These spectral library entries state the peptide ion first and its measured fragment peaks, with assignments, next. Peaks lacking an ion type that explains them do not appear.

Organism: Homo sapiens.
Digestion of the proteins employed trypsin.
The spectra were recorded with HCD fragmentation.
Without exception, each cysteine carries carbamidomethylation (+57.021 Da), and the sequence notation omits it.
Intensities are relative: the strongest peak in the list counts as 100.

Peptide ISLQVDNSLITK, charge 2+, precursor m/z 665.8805
129.102 17 y1-18
147.112 20 y1
173.128 38 a2
183.112 16 b2-18
199.180 17 internal LI-28
201.123 48 b2
215.139 7 internal IT
227.175 11 internal LI
242.149 39 internal LQ
248.161 28 y2
296.196 23 b3-18
314.209 5 b3
329.182 17 internal SLQ
361.245 7 y3
428.248 11 internal SLQV
442.265 12 b4
500.275 16 y9-18^2+
675.404 14 y6
790.429 62 y7
889.498 100 y8
1000.524 27 y9-17
1017.558 46 y9
1130.637 19 y10
1217.658 29 y11
Est. probability: 0.99

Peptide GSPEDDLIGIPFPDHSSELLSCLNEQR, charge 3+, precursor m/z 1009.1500
217.134 6 internal PF-28
227.103 10 internal PE
245.128 4 internal PF
303.179 6 y2
342.130 24 internal PED
344.144 3 internal DDL
457.157 25 internal PEDD
468.174 4 b5-18
546.266 6 y4
570.241 15 internal PEDDL
583.198 6 b6-18
594.267 3 internal PFPDH
601.209 3 b6
659.349 3 y5
683.325 9 internal PEDDLI
696.286 11 b7-18
714.292 10 b7
786.881 7 y13^2+
809.376 7 b8-18
819.380 7 y6
827.374 8 b8
866.390 5 b9-18
883.909 7 y15-18^2+
884.403 12 b9
892.917 44 y15^2+
906.413 26 y7
961.134 7 y25^3+
961.468 17 y25^3+ M+1
966.462 8 y16^2+
979.476 10 b10-18
997.479 7 b10
1005.971 10 y17-18^2+
1014.979 100 y17^2+
1019.494 17 y8
1071.523 9 y18^2+
1091.019 3 y19-18^2+
1091.520 5 y19-17^2+
1100.031 45 y19^2+
1132.578 9 y9
1156.574 21 y20^2+
1213.117 4 y21^2+
1261.622 4 y10
1262.625 5 y10 M+1
1270.625 4 y22^2+
1328.142 5 y23^2+
1348.653 11 y11
1435.684 13 y12
1441.203 4 y25^2+
1572.751 8 y13
1784.831 11 y15
2028.936 5 y17
Est. probability: 0.99

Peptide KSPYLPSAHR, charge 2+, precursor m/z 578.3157
136.075 4 Y immonium
175.119 12 y1
185.092 3 internal SP
198.123 6 b2-18
199.107 3 b2-17
216.134 7 b2
233.128 15 internal PY-28
261.123 31 internal PY
374.205 27 internal PYL
461.239 4 internal SPYL
470.753 35 y8^2+
514.265 6 y9^2+
567.297 100 y5
569.314 5 parent-18^2+
680.383 28 y6
843.443 17 y7
844.459 4 b8
940.497 65 y8
1027.531 29 y9
Est. probability: 0.99